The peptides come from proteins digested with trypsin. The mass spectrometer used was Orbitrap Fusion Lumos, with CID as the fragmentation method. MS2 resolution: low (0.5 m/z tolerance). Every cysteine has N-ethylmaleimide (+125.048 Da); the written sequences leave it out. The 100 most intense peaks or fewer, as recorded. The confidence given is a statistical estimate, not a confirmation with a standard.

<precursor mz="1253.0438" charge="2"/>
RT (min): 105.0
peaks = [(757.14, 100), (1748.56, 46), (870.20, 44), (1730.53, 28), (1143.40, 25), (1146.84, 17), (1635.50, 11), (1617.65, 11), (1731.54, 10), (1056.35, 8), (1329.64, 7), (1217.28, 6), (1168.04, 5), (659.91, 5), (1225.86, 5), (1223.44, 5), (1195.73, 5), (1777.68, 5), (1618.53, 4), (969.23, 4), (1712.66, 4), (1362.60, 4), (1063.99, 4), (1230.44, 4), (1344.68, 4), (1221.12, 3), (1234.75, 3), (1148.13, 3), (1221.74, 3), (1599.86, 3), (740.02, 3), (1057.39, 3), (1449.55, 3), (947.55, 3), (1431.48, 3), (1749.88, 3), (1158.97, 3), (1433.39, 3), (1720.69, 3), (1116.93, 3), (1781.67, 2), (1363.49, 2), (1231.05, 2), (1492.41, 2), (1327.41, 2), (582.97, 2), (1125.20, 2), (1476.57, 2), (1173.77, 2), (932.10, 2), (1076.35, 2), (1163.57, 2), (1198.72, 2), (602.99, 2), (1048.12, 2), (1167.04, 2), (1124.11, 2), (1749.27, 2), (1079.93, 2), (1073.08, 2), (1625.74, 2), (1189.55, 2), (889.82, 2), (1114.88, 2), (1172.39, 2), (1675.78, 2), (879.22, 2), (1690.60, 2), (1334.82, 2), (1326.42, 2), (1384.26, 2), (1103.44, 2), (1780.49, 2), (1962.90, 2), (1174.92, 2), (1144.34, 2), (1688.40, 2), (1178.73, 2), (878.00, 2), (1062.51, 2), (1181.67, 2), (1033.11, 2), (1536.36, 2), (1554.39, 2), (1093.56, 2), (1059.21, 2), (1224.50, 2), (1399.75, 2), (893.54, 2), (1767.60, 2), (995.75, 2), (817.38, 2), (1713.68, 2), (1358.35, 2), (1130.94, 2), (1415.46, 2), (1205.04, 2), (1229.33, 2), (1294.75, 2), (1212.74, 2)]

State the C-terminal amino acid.
Residue: arginine (R).

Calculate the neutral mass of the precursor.
From (m/z − 1.00728) × 2 we get 2504.073 Da.

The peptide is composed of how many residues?
The peptide is 21 residues long.

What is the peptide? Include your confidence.
AVQNSCGCYSVSSVLPGCAER
Chance of being right: 0.99

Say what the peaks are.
{"602.99": "y4", "757.14": "y6", "870.20": "y7", "969.23": "y8", "1056.35": "y9", "1057.39": "y9 13C", "1143.40": "y10", "1144.34": "y10 13C", "1168.04": "y19^2", "1329.64": "y12", "1431.48": "b12-H2O", "1449.55": "b12", "1492.41": "y13", "1617.65": "b14-H2O", "1635.50": "b14", "1730.53": "b15-H2O", "1748.56": "b15", "1777.68": "y15"}

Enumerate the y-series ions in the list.
y4, y6, y7, y8, y9, y10, y12, y13, y15 and y19.

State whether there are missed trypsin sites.
Zero missed sites.